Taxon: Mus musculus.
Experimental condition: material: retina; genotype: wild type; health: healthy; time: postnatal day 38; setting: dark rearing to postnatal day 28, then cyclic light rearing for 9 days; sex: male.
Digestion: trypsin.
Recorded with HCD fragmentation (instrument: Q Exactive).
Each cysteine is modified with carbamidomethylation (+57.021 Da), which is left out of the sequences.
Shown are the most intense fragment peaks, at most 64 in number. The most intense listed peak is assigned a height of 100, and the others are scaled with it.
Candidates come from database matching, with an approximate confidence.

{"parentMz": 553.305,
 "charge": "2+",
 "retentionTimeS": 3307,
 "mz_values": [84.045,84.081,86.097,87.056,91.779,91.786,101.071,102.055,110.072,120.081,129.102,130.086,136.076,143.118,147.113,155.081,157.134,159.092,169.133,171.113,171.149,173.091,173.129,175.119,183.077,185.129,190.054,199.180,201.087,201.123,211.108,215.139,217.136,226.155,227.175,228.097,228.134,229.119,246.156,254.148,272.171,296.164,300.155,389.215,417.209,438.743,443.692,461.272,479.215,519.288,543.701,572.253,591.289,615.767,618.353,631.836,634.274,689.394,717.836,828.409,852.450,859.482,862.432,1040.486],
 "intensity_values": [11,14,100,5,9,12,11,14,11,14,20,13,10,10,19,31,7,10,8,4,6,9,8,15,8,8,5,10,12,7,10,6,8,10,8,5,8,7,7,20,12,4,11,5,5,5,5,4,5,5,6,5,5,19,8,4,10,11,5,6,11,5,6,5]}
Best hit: PGVYAVSVTGR
Match confidence: confident
Chemical formula: C49H80N14O15
Calculated monoisotopic mass: 1104.5928 Da
Interpreted peaks: y1 = 175.119, y5 = 519.288, y6 = 618.353, y7 = 689.394, y8 = 852.450, b2 = 155.081, b3 = 254.148, b4 = 417.209, a3 = 226.155, a4 = 389.215, Y immonium = 136.076